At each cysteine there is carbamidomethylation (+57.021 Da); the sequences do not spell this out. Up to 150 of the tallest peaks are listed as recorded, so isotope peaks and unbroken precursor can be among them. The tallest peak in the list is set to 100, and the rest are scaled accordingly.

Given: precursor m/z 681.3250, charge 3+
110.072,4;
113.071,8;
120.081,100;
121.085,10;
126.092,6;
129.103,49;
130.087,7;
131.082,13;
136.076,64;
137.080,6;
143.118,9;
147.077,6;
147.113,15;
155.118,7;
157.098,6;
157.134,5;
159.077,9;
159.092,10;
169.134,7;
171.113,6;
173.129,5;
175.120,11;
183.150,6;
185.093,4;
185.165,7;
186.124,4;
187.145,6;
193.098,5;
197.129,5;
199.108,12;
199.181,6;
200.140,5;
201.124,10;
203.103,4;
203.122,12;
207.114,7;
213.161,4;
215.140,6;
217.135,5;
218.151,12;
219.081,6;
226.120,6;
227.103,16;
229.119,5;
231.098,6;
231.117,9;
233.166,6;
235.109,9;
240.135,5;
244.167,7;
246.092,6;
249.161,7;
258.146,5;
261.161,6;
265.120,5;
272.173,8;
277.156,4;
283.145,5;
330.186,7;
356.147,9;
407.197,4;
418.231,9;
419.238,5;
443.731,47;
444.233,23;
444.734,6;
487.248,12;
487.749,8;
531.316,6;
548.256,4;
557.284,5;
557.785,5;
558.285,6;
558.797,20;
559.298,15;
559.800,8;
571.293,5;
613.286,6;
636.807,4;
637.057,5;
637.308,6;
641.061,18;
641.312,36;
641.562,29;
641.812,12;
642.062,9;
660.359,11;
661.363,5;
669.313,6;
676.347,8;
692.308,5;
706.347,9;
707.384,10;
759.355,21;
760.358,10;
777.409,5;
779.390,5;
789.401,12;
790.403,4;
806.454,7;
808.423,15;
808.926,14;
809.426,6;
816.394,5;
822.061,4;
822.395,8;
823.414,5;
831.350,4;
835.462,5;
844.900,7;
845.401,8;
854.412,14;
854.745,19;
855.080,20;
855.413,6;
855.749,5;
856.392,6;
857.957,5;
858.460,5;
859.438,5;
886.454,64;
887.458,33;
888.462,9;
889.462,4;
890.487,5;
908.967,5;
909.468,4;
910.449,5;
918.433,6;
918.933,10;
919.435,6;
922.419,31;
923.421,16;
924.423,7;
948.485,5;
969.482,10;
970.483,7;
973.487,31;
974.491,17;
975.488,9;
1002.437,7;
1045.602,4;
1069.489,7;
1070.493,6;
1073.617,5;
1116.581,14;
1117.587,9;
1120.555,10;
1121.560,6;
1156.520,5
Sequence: DMKPVMGYFSPEEIAEAK
Probability: 99%
Other possibilities: none
Modifications: none
Elemental formula: C91H140N20O29S2
Monoisotopic mass: 2040.9537 Da
Backbone bonds with an ion: 11 of 17
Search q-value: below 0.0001
Observed mass: 2040.953 Da
Residues whose order the peaks leave open: D1-V5, M6-G7, A15-E16
Fragment ions: [(120.08, "imm. F"), (121.09, "imm. F isotope"), (129.10, "y1-H2O"), (130.09, "y1-NH3"), (136.08, "imm. Y"), (137.08, "imm. Y isotope"), (147.11, "y1"), (157.10, "internal SP-CO"), (169.13, "internal PV-CO"), (185.09, "internal SP"), (197.13, "internal PV"), (199.11, "internal PE-CO"), (200.14, "y2-H2O"), (201.12, "y2-NH3"), (203.12, "internal VM-CO"), (207.11, "internal FS-CO"), (218.15, "y2"), (219.08, "a2"), (227.10, "internal PE"), (231.12, "internal VM"), (235.11, "internal FS"), (356.15, "internal PEE"), (418.23, "y4"), (419.24, "y4 isotope"), (443.73, "y8²⁺"), (444.23, "y8²⁺ isotope"), (444.73, "y8²⁺ 2nd isotope"), (487.25, "y9²⁺"), (487.75, "y9²⁺ isotope"), (531.32, "y5"), (548.26, "internal PVMGY"), (571.29, "b5"), (660.36, "y6"), (661.36, "y6 isotope"), (669.31, "internal PEEIAE"), (759.36, "b7"), (760.36, "b7 isotope"), (789.40, "y7"), (790.40, "y7 isotope"), (886.45, "y8"), (887.46, "y8 isotope"), (888.46, "y8 2nd isotope"), (889.46, "y8 3rd isotope"), (922.42, "b8"), (923.42, "b8 isotope"), (924.42, "b8 2nd isotope"), (973.49, "y9"), (974.49, "y9 isotope"), (975.49, "y9 2nd isotope"), (1069.49, "b9"), (1070.49, "b9 isotope"), (1120.56, "y10"), (1121.56, "y10 isotope"), (1156.52, "b10")]

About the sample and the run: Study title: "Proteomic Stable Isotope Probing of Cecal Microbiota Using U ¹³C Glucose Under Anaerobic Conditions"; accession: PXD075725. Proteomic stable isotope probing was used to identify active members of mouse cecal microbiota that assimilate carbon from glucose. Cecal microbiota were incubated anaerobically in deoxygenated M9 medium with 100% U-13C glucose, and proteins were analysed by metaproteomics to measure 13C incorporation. Conditions of this sample: organism: mouse cecal microbiota; treatment: 100% U-13C glucose labelling; medium: deoxygenated M9 medium with 0.3 g/L sodium thioglycolate; setting: anaerobic incubation. Proteins were cut into peptides with trypsin. The instrument in this experiment was Orbitrap Fusion Lumos; ions were fragmented by HCD.